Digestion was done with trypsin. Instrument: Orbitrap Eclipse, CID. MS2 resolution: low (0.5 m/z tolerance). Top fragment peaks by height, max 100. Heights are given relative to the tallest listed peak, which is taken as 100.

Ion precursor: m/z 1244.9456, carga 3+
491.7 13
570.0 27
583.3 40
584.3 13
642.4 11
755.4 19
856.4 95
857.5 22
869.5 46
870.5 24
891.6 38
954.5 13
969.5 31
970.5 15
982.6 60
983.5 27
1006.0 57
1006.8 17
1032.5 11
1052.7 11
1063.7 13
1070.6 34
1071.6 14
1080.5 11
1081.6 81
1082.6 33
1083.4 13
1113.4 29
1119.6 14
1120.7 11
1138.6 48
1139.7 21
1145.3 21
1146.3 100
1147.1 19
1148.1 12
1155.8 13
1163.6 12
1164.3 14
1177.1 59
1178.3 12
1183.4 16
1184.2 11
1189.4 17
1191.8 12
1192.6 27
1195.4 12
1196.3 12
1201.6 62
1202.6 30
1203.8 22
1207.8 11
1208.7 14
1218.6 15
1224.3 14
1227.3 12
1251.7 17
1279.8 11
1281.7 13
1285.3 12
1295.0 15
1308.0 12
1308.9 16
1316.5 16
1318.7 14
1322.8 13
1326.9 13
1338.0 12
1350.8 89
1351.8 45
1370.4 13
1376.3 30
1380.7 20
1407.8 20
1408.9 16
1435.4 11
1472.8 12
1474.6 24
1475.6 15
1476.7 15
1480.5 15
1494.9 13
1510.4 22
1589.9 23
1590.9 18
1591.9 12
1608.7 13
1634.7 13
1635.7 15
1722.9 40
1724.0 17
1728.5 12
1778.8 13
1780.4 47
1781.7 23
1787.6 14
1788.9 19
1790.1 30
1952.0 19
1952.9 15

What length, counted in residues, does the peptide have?
The peptide has 32 residues.

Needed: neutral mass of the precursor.
Evaluating 3 × (m/z − 1.00728) gives 3731.815 Da.

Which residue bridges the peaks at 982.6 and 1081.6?
The residue matching the gap of 99.0 is valine (V), residue mass 99.1.

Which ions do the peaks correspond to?
* 583.3 = y5
* 584.3 = y5 iso1
* 642.4 = b3
* 755.4 = b4
* 856.4 = y8
* 857.5 = y8 iso1
* 869.5 = b5
* 870.5 = b5 iso1
* 891.6 = y16^2
* 969.5 = y9
* 970.5 = y9 iso1
* 982.6 = b6
* 983.5 = b6 iso1
* 1006.0 = y18^2
* 1063.7 = y19^2 or b7-H2O
* 1070.6 = y10
* 1071.6 = y10 iso1
* 1081.6 = b7
* 1082.6 = b7 iso1
* 1138.6 = b8
* 1139.7 = b8 iso1
* 1163.6 = y21^2
* 1201.6 = y11
* 1202.6 = y11 iso1
* 1251.7 = b9
* 1316.5 = y12
* 1322.8 = a10
* 1326.9 = y25^2
* 1350.8 = b10
* 1351.8 = b10 iso1
* 1376.3 = y26^2
* 1407.8 = b11
* 1408.9 = b11 iso1
* 1474.6 = y14
* 1475.6 = y14 iso1
* 1494.9 = b12
* 1589.9 = b13-H2O
* 1634.7 = y15
* 1635.7 = y15 iso1
* 1722.9 = b14
* 1724.0 = b14 iso1
* 1952.0 = b16
* 1952.9 = b16 iso1

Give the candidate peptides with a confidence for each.
[+304.2071]-SSYLNIVGLVGSIDNDFC[+57.0215]GTDMTIGTDSALHR
ID confidence: high

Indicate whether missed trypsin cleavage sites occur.
The peptide contains none.

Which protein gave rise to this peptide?
ATP-dependent 6-phosphofructokinase, muscle type (PFKM, P08237), residues 153 to 184.